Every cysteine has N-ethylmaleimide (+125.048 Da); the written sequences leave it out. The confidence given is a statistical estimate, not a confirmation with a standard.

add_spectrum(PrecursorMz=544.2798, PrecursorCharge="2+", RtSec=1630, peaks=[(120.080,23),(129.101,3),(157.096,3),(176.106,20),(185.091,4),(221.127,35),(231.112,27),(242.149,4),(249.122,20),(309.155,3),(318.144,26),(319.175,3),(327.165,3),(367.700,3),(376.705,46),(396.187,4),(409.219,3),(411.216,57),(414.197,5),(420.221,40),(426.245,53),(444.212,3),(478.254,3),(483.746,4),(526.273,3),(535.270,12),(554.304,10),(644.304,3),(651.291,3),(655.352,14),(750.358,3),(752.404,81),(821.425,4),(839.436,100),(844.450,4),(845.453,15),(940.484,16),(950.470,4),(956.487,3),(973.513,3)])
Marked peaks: 120.080 [imm(F)] | 157.096 [internal-SP-CO] | 185.091 [internal-SP] | 221.127 [a2] | 231.112 [b2-H2O] | 249.122 [b2] | 309.155 [internal-PTQ-H2O] | 318.144 [b3-H2O] | 319.175 [y6-H2O++] | 327.165 [internal-PTQ] | 367.700 [y7-H2O++] | 376.705 [y7++] | 409.219 [y4-NH3] | 411.216 [y8-H2O++] | 414.197 [internal-SPTQ] | 420.221 [y8++] | 426.245 [y4] | 535.270 [prec-H2O++] | 554.304 [y5] | 644.304 [b6-H2O] | 655.352 [y6] | 752.404 [y7] | 821.425 [y8-H2O] | 839.436 [y8] | 940.484 [y9]
Interpretation: FTSPTQPGPR
P(correct): 0.99
Other candidates: none found
Molecular formula: C48H74N14O15; Calculated monoisotopic mass: 1086.5458 Da; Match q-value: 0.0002; Observed mass: 1086.545 Da; Residues whose order the peaks leave open: P7-R10

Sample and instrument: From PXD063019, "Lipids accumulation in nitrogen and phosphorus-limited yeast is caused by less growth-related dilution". The study covers Yarrowia lipolytica and Rhodotorula toruloides. Conditions of this sample: strain: IFO0880; material: cells; method: label-free data-dependent acquisition, Orbitrap Fusion Lumos. Protease: trypsin. Fragmentation mode: HCD.